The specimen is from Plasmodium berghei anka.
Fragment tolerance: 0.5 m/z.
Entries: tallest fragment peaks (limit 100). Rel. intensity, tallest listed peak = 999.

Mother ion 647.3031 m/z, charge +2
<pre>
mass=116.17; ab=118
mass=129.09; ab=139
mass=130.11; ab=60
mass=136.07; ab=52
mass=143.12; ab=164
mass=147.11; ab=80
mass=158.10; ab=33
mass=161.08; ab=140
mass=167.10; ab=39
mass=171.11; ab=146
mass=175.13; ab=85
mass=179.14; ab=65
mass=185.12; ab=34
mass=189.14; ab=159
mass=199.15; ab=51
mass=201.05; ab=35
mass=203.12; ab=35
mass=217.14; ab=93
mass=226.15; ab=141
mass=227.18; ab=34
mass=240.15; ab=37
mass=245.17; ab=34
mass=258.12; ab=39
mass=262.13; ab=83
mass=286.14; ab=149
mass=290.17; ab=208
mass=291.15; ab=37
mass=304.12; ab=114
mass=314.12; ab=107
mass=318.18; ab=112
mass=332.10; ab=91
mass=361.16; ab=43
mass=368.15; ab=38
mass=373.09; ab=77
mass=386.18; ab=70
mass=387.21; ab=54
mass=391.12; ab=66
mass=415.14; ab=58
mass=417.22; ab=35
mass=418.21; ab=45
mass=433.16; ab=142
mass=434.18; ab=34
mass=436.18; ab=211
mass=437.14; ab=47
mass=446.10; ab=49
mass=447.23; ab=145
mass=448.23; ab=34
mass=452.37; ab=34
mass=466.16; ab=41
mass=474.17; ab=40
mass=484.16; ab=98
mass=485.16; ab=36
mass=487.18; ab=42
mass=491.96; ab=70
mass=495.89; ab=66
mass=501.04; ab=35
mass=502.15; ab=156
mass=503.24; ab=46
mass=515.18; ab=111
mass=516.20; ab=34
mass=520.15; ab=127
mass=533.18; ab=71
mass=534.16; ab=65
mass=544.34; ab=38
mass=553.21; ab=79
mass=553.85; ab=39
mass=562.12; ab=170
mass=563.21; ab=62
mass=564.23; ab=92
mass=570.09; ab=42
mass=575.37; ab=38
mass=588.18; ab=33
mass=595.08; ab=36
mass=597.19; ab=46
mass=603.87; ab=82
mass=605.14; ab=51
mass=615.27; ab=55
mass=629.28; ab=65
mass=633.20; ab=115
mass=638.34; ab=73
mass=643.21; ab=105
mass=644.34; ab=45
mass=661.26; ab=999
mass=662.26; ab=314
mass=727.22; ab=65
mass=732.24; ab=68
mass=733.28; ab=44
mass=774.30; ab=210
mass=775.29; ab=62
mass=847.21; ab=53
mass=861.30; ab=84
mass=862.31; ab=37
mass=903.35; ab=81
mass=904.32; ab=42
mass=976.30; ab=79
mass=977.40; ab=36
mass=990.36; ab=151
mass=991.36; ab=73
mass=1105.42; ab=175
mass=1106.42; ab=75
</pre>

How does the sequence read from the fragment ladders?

The precursor appears at m/z 647.3031 with charge 2+; its neutral mass is 1292.592 Da.

y series (read from the C-terminus; start 19.018, water plus a proton):
y1 147.11: +128.09 = K/Q
y3 436.18: +289.07 = a gap that fits C(+57.02) + E (order open)
y4 564.23: +128.05 = K/Q
y5 661.26: +97.03 = P
y6 774.30: +113.04 = L/I
y7 903.35: +129.05 = E
y8 990.36: +87.01 = S
y9 1105.42: +115.06 = D
The last y ion falls 188.18 short of MH+, which corresponds to a gap that fits G + M, or S + T (order open)

b series, reading in from the N-terminus, initial value a proton (1.007):
b2 189.14: +188.13 = a gap that fits G + M, or S + T (order open)
b3 304.12: +114.98 = D
b4 391.12: +87.00 = S
b5 520.15: +129.03 = E
b6 633.20: +113.05 = L/I

Together the steps give <gap 188.13>DSELP(K/Q)<gap 289.07>(K/Q), with each open stretch written as its mass. L is written for L/I.

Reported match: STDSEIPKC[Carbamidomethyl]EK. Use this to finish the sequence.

ST accounts for the 188.13 gap (calc. 188.080).
C[Carbamidomethyl]E accounts for the 289.07 gap (calc. 289.073).
The peptide's calculated mass is 1292.592 Da.

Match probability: 99%
Peak labels: 129.09 [y1-H2O], 147.11 [y1], 161.08 [a2], 171.11 [b2-H2O], 189.14 [b2], 258.12 [y2-H2O], 286.14 [b3-H2O], 304.12 [b3], 373.09 [b4-H2O], 391.12 [b4], 436.18 [y3], 437.14 [y3 M+1], 502.15 [b5-H2O], 503.24 [b5-H2O M+1], 520.15 [b5], 564.23 [y4], 603.87 [y10^2], 615.27 [b6-H2O], 633.20 [b6], 643.21 [y5-H2O], 661.26 [y5], 662.26 [y5 M+1], 774.30 [y6], 775.29 [y6 M+1], 903.35 [y7], 904.32 [y7 M+1], 990.36 [y8], 991.36 [y8 M+1], 1105.42 [y9], 1106.42 [y9 M+1]